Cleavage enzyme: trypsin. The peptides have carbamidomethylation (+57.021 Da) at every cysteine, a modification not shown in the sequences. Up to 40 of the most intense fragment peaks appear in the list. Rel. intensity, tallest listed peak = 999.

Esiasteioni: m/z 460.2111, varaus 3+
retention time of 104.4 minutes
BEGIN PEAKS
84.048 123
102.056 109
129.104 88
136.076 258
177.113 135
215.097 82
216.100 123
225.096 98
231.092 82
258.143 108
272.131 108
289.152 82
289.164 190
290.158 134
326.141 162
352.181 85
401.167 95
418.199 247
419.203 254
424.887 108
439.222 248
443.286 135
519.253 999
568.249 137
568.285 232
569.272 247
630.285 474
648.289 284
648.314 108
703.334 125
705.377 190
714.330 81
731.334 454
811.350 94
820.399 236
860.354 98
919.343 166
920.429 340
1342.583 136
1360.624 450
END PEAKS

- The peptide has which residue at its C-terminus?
  Arginine, written R.

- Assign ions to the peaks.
  289.16 [y_2+]; 418.20 [y_3+]; 519.25 [y_4+]; 648.29 [y_5+]; 811.35 [y_6+]; 326.14 [b_3+]; 439.22 [b_4+]; 731.33 [b_6+]; 860.35 [b_7+]; 272.13 [y_2-NH3+]; 401.17 [y_3-NH3+]; 630.29 [y_5-H2O+]; 703.33 [a_6+]; 225.10 [internal SH]; 136.08 [imm. Y]

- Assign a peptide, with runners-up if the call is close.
  1. TSHIEYETENR [very high]

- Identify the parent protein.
  Elongation factor Tu (tuf, P56003, Helicobacter pylori), residues 65 to 75.

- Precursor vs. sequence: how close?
  Calculated m/z: 460.2126; error: -3.3 ppm.

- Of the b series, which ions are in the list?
  b3, b4, b6 and b7.

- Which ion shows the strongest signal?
  At m/z 519.253 the ion is y_4+, which denotes the last 4 residues (TENR), charge 1+.